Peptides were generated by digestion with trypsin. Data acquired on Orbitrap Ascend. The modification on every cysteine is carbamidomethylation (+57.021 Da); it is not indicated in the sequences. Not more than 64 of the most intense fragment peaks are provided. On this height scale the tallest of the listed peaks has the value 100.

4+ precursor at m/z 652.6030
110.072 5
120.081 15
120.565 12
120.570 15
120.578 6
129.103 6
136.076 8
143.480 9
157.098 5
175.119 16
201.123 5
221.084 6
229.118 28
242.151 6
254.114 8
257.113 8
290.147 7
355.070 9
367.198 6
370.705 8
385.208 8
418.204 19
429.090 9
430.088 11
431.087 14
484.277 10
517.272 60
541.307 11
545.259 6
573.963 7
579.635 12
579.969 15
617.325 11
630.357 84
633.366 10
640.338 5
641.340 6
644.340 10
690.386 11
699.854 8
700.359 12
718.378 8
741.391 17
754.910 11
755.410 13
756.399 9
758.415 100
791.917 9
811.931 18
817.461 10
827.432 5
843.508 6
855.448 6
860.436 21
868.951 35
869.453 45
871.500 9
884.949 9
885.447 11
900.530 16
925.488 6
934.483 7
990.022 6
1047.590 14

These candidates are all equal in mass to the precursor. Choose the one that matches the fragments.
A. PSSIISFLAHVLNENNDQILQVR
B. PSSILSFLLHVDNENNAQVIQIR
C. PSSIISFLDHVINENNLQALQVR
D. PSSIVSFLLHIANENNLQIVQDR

It's D: PSSIVSFLLHIANENNLQIVQDR.

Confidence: 99%
Fragment annotation:
175.119  y1
290.147  y2
418.204  y3
517.272  y4
630.357  y5
758.415  y6
871.500  y7
385.208  b4
484.277  b5
718.378  b7
541.307  b10^2
633.366  b12^2
690.386  b13^2
754.910  b14^2
811.931  b15^2
868.951  b16^2
925.488  b17^2
741.391  y6-NH3
370.705  y6-H2O^2
254.114  b3-H2O
367.198  b4-H2O
860.436  b16-NH3^2
157.098  a2
201.123  internal-SI
242.151  internal-LQ
110.072  imm H
120.081  imm F
755.410  b14^2 13C
869.453  b16^2 13C